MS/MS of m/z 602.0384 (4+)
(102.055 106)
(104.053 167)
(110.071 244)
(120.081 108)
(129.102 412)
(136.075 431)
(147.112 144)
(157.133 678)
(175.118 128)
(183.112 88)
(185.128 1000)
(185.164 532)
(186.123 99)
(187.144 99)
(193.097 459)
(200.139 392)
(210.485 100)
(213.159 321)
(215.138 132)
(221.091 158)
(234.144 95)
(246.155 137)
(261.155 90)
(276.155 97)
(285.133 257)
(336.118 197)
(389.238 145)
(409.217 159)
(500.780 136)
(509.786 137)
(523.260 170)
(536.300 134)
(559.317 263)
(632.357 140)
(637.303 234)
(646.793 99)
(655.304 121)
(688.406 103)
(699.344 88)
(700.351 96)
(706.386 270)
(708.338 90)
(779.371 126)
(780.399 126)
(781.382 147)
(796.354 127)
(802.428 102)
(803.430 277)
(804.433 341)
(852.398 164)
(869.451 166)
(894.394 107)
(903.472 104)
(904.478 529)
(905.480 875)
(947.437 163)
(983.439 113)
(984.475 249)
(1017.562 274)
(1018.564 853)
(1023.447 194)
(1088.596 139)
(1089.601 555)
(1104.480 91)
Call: NLFHPDQMLTGKEDAANNYAR [99%]
Elemental formula: C103H157N31O34S
Calculated mass: 2404.1230 Da
Error: +0.6 ppm
Intensity explained: 23%
Bond coverage: 13 of 20
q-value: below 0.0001
Identified fragments: imm(E) (102.055) | imm(M) (104.053) | imm(H) (110.071) | imm(F) (120.081) | imm(Y) (136.075) | y1 (175.118) | a2 (200.139) | y2 (246.155) | y3 (409.217) | y4 (523.260) | y5 (637.303) | y12-NH3^2+ (646.793) | y12^2+ (655.304) | y6 (708.338) | y7 (779.371) | b7 (852.398) | y8 (894.394) | y17^2+ (947.437) | b8 (983.439) | y9 (1023.447)

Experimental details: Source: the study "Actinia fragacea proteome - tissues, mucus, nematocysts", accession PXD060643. Species: Actinia fragacea. Conditions of this sample: material: nematocysts; extract: SDT buffer protein extract, trypsin digest. The protease here was trypsin. The spectra were recorded on Q Exactive HF.